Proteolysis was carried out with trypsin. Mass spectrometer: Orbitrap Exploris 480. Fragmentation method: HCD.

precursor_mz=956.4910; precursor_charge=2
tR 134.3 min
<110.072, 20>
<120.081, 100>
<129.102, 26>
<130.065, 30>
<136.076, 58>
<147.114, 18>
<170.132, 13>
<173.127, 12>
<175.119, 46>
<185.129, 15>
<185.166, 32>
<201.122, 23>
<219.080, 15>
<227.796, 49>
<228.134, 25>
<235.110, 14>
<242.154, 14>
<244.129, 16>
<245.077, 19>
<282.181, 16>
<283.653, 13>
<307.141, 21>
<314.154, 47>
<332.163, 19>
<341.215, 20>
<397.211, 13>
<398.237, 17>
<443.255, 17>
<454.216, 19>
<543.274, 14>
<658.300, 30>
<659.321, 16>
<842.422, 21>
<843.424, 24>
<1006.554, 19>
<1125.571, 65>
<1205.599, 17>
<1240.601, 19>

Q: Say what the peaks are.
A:
120.081: F immonium
129.102: y1-H2O
147.114: y1
219.080: b2
307.141: y2
314.154: b3-H2O
332.163: b3
341.215: internal-ILN
454.216: y3
658.300: y5
842.422: y7
1125.571: y10
1240.601: y11

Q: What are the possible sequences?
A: MSILNLDPSVALGFFC[+57.0215]K, 0.99

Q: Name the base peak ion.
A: The ion at m/z 120.081 is F immonium, corresponding to the immonium ion of phenylalanine.

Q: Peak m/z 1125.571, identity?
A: For m/z 1125.571, the assignment is y10: the last 10 residues (PSVALGFFCK), charge 1+.